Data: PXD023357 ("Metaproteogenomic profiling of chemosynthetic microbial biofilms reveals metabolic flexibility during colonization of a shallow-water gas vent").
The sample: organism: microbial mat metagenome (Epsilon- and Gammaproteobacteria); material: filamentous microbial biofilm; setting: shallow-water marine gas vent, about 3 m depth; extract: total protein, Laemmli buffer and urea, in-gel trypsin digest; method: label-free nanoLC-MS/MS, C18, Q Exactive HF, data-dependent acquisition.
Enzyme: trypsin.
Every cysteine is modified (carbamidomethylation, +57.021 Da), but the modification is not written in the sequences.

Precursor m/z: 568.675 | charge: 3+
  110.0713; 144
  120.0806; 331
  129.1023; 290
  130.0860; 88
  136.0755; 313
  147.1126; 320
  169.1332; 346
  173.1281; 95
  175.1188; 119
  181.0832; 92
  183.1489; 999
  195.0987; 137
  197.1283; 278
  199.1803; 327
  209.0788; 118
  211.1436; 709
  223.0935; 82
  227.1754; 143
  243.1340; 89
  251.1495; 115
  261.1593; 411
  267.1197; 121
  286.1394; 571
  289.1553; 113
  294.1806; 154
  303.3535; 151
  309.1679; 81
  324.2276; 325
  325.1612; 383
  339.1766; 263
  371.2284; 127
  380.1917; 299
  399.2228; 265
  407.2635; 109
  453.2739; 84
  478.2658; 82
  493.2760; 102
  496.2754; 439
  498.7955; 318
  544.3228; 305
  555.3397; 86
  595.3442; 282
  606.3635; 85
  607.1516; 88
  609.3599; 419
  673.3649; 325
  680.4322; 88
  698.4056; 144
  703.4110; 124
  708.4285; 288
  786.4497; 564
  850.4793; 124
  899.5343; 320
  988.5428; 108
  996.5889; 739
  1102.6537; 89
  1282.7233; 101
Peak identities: y8+ at 996.5889; internal LGD at 286.1394; y6+ at 786.4497; internal PLLGD at 496.2754; internal PLLGDL at 609.3599; a2+ at 169.1332; F immonium at 120.0806; internal PLL at 324.2276; y5+ at 673.3649; y1+ at 147.1126; y7+ at 899.5343; y8++ at 498.7955; y4+ at 544.3228; internal LEH at 380.1917; y1-H2O+ at 129.1023; b7+ at 708.4285; b6+ at 595.3442; b2+ at 197.1283; internal LLGD at 399.2228; y2+ at 294.1806; H immonium at 110.0713; internal PLLEHL at 703.4110; y3+ at 407.2635; internal LLEH at 493.2760; y1-NH3+ at 130.0860; a7+ at 680.4322; y9++ at 555.3397; internal PLLE at 453.2739
Leading candidate: VPLLGDLPLLEHLFK, probability 0.99
Molecular formula: C83H134N18O20
Cleavages seen: 10 of 14
Residues whose order the peaks leave open: V1-P2, L3-D6